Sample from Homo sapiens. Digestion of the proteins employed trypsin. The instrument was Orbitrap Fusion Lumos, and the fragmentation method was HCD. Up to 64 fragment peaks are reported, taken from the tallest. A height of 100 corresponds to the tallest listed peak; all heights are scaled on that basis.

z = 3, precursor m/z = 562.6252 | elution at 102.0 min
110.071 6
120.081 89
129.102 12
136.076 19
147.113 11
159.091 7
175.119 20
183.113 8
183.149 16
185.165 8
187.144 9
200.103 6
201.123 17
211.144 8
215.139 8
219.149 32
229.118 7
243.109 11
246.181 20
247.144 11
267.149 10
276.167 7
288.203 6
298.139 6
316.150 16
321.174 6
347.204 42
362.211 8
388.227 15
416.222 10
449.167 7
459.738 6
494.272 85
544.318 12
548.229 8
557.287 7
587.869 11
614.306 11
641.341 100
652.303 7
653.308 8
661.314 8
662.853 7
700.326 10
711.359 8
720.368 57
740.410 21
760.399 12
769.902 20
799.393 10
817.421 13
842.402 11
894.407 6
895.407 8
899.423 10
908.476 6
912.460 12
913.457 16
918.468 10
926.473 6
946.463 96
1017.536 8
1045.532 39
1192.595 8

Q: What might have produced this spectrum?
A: FVDRLEGEVFFATR, almost certain, 99%

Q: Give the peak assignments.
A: 175.119 [y_1+] | 276.167 [y_2+] | 347.204 [y_3+] | 494.272 [y_4+] | 641.341 [y_5+] | 321.174 [y_5++] | 740.410 [y_6+] | 926.473 [y_8+] | 662.853 [y_11++] | 720.368 [y_12++] | 769.902 [y_13++] | 247.144 [b_2+] | 760.399 [b_6+] | 817.421 [b_7+] | 946.463 [b_8+] | 1045.532 [b_9+] | 1192.595 [b_10+] | 711.359 [y_12-H2O++] | 219.149 [a_2+] | 918.468 [a_8+] | 1017.536 [a_9+] | 201.123 [int(EV-CO)] | 229.118 [int(EV)] | 120.081 [Imm-F]

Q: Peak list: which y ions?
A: y1, y2, y3, y4, y5, y6, y8, y11, y12 and y13.

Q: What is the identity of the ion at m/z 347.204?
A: m/z 347.204 is assigned as y_3+, that is, the last 3 residues (ATR), charge 1+.